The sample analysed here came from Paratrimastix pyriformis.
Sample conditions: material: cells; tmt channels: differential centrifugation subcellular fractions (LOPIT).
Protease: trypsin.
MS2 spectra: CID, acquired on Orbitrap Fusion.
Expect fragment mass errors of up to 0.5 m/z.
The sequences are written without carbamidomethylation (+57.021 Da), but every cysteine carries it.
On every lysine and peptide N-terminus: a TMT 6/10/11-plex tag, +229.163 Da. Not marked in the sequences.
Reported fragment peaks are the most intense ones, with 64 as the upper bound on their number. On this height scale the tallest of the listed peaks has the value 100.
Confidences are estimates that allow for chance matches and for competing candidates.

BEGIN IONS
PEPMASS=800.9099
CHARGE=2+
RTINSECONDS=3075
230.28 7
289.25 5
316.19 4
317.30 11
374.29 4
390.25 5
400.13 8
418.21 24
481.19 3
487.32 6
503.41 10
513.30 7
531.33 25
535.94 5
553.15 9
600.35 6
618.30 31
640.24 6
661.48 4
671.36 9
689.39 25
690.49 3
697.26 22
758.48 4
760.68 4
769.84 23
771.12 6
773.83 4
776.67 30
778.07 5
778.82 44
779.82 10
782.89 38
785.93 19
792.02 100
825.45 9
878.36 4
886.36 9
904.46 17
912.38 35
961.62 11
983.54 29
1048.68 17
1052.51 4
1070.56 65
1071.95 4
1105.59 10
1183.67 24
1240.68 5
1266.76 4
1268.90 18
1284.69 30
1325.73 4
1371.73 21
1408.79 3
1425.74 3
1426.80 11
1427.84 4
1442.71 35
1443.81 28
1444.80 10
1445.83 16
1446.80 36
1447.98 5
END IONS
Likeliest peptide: STLSASQGSGYGTR (almost certain)
Mods: only the fixed ones | Molecular formula: C63[13C]4H110N19[15N]O25 | Monoisotopic mass: 1599.8056 Da | Precursor error: -0.2 ppm | Backbone bonds with an ion: 13 of 13 | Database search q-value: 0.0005 | Source protein: CRE-TAG-53 protein (PAPYR_2922, A0ABQ8UND7) | Taxon: Paratrimastix pyriformis | Neutral mass: 1599.805 Da | Cleavage: one end was not made by the enzyme
Identified fragments:
mz,ion
289.25,a1
316.19,y3-NH3
317.30,b1
390.25,a2
400.13,b2-H2O
418.21,b2
503.41,a3
513.30,b3-H2O
531.33,b3
535.94,y11++
553.15,y5
600.35,b4-H2O
618.30,b4
640.24,y6
661.48,a5
671.36,b5-H2O
689.39,b5
690.49,b5 isotope
697.26,y7
758.48,b6-H2O
776.67,b6
792.02,parent-H2O++
825.45,y8
886.36,b7-H2O
904.46,b7
912.38,y9
961.62,b8
983.54,y10
1048.68,b9
1052.51,y11-H2O
1070.56,y11
1105.59,b10
1183.67,y12
1240.68,a11
1266.76,y13-H2O
1268.90,b11
1284.69,y13
1325.73,b12
1408.79,b13-H2O
1426.80,b13
1427.84,b13 isotope